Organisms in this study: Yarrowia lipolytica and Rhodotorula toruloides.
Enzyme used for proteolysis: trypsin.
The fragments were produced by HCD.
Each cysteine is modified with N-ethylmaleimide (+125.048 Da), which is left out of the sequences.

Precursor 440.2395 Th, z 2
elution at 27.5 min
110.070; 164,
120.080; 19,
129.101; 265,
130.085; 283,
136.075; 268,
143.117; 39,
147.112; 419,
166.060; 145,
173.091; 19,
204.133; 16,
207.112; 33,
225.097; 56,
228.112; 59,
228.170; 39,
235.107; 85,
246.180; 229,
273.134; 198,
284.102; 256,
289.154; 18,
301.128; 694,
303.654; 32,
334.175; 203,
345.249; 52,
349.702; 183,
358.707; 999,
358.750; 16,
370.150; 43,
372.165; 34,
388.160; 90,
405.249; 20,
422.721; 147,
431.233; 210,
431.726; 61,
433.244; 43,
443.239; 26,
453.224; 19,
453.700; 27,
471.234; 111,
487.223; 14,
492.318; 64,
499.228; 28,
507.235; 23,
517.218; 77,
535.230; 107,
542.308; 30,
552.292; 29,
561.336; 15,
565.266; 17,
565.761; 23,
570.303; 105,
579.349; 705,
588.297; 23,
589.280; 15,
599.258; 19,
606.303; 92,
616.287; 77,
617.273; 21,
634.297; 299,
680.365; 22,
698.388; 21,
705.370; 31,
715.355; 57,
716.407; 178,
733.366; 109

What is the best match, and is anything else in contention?
YHSFVVK
Probability correct: 0.99

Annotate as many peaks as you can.
147.112 y1, 246.180 y2, 345.249 y3, 492.318 y4, 579.349 y5, 716.407 y6, 358.707 y6++, 301.128 b2, 388.160 b3, 535.230 b4, 634.297 b5, 733.366 b6, 129.101 y1-H2O, 130.085 y1-NH3, 228.170 y2-H2O, 561.336 y5-H2O, 349.702 y6-H2O++, 370.150 b3-H2O, 517.218 b4-H2O, 616.287 b5-H2O, 715.355 b6-H2O, 273.134 a2, 507.235 a4, 606.303 a5, 705.370 a6, 431.233 precursor-H2O++, 431.726 precursor-NH3++, 207.112 internal SF-CO, 225.097 internal HS, 235.107 internal SF, 334.175 internal SFV, 372.165 internal HSF, 433.244 internal SFVV, 471.234 internal HSFV, 110.070 imm H, 120.080 imm F, 136.075 imm Y

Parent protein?
RHTO0S18e01750g1_1 (RHTO0S_18e01750g, A0A061BEZ8, Rhodotorula toruloides), residues 133 to 139 (not unique: other genes encoding it, 3).